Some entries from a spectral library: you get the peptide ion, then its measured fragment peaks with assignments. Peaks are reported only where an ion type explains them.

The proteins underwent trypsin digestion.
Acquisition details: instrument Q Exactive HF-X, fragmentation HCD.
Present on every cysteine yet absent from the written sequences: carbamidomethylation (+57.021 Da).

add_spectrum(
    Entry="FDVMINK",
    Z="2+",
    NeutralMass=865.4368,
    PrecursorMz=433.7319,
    msms=[(120.0826,100,"imm(F)"),(129.1041,14,"y1-H2O"),(130.0887,4,"y1-NH3"),(147.1148,12,"y1"),(235.1107,22,"a2"),(244.1327,5,"y2-NH3"),(261.1592,25,"y2"),(263.1060,24,"b2"),(362.1754,5,"b3"),(374.2447,16,"y3"),(505.2873,17,"y4"),(604.3583,23,"y5"),(719.3851,21,"y6")]
)
ID confidence: confident, 99%

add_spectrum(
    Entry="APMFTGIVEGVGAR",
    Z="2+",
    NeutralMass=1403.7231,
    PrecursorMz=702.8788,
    msms=[(104.0546,37,"imm(M)"),(120.0827,6,"imm(F)"),(141.1042,41,"a2"),(169.0995,58,"b2"),(175.1214,18,"y1"),(201.1084,20,"internal PM-CO"),(229.1033,29,"internal PM"),(249.1272,4,"internal FT"),(251.1250,9,"internal MF-CO"),(279.1192,4,"internal MF"),(282.1309,19,"b3-H2O"),(300.1412,29,"b3"),(303.1826,10,"y3"),(376.1741,21,"internal PMF"),(419.2177,20,"a4"),(447.2127,16,"b4"),(459.2736,26,"y5"),(477.2198,6,"internal PMFT"),(520.2653,4,"a5"),(530.2508,6,"b5-H2O"),(534.2456,4,"internal PMFTG"),(548.2561,6,"b5"),(588.3187,24,"y6"),(605.2871,5,"b6"),(647.3287,5,"internal PMFTGI"),(658.3549,7,"y13-H2O²⁺"),(667.3589,22,"y13²⁺"),(687.3876,50,"y7"),(690.3709,5,"a7"),(693.8732,5,"parent-H2O²⁺"),(718.3705,4,"b7"),(800.4725,18,"y8"),(857.4953,81,"y9"),(958.5443,100,"y10"),(1087.6066,5,"y11-H2O"),(1105.6147,69,"y11"),(1236.6564,40,"y12")]
)
ID confidence: confident, 99%

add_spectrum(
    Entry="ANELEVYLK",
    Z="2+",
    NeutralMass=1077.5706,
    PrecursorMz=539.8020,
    msms=[(102.0567,51,"imm(E)"),(129.1042,73,"y1-H2O"),(130.0880,27,"y1-NH3"),(136.0776,59,"imm(Y)"),(147.1149,71,"y1"),(158.0947,21,"a2"),(169.0634,56,"b2-NH3"),(186.0899,100,"b2"),(260.2002,59,"y2"),(298.1079,32,"b3-NH3"),(315.1349,35,"b3"),(392.1867,19,"internal EVY"),(423.2672,43,"y3"),(522.3418,34,"y4"),(633.3678,19,"y5-H2O"),(651.3812,87,"y5"),(764.4664,60,"y6"),(893.5121,59,"y7")]
)
ID confidence: confident, 99%

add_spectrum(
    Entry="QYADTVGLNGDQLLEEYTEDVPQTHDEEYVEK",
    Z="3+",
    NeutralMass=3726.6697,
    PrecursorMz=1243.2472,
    msms=[(129.1042,10,"y1-H2O"),(136.0777,18,"imm(Y)"),(147.1149,12,"y1"),(258.1478,13,"y2-H2O"),(264.1378,47,"a2"),(275.1054,10,"b2-NH3"),(276.1590,16,"y2"),(292.1328,31,"b2"),(345.1604,9,"b3-H2O"),(346.1410,17,"b3-NH3"),(363.1707,30,"b3"),(375.2307,11,"y3"),(460.1878,20,"b4-H2O"),(461.1717,13,"b4-NH3"),(478.1976,18,"b4"),(538.2938,15,"y4"),(561.2365,13,"b5-H2O"),(562.2220,49,"b5-NH3"),(579.2490,13,"b5"),(660.3071,21,"b6-H2O"),(661.2992,13,"b6-NH3"),(678.3192,18,"b6"),(687.8215,81,"y11²⁺"),(718.3129,26,"b7-NH3"),(737.3557,29,"y12²⁺"),(796.3809,14,"y6"),(830.4144,11,"b8-H2O"),(909.9178,9,"y15²⁺"),(911.4113,11,"y7"),(991.4543,9,"y16²⁺"),(1048.4810,20,"y8"),(1055.9695,9,"y17²⁺"),(1120.5015,11,"y18²⁺"),(1149.5205,11,"y9"),(1177.0475,12,"y19²⁺"),(1237.2377,24,"parent-H2O³⁺"),(1297.6086,10,"y21²⁺"),(1374.6345,100,"y11"),(1383.6278,21,"y23²⁺"),(1440.6494,34,"y24²⁺"),(1473.7076,19,"y12"),(1497.1904,12,"y25²⁺"),(1517.1921,14,"y26-NH3²⁺"),(1525.7023,61,"y26²⁺"),(1575.2393,10,"y27²⁺")]
)
ID confidence: confident, 99%